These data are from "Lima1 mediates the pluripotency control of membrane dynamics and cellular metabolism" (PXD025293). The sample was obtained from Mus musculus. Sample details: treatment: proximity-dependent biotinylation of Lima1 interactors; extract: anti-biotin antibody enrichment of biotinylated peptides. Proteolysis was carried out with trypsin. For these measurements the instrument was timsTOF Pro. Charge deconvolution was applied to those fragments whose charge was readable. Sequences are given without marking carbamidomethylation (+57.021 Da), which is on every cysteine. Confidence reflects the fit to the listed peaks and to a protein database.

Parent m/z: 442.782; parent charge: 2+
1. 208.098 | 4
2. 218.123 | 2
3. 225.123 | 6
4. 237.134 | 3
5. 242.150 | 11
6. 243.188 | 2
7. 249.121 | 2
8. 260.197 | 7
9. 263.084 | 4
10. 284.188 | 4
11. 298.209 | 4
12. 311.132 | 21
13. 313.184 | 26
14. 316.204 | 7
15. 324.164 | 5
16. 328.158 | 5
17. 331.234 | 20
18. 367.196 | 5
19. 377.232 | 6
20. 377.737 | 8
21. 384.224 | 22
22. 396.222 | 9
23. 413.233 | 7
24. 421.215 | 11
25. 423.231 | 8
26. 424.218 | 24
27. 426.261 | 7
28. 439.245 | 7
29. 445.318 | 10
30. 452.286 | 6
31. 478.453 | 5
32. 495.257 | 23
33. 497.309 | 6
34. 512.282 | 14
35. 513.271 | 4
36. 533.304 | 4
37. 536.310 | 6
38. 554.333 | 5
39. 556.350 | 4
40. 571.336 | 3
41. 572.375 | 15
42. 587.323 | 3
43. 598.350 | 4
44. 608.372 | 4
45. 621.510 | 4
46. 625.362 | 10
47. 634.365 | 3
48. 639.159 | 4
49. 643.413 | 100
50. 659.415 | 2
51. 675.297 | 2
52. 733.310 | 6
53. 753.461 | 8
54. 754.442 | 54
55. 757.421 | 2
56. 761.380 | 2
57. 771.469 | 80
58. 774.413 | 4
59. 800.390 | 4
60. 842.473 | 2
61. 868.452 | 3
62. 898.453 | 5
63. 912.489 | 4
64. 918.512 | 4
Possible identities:
* IQAQLALK, 95%
Modified residues: none
Formula: C40H73N11O11
Backbone bonds with an ion: 5 of 7
Taxon: Mus musculus
Stretches of unproven order: Q4-L5, L7-K8
Labelled peaks: {"225.123": "b2-NH3", "242.150": "b2", "260.197": "y2", "313.184": "b3", "328.158": "int QAQ", "331.234": "y3", "384.224": "int AQLA", "423.231": "b4-H2O", "424.218": "b4-NH3", "536.310": "b5-H2O", "554.333": "b5", "572.375": "y5", "625.362": "b6", "643.413": "y6", "754.442": "y7-NH3", "771.469": "y7"}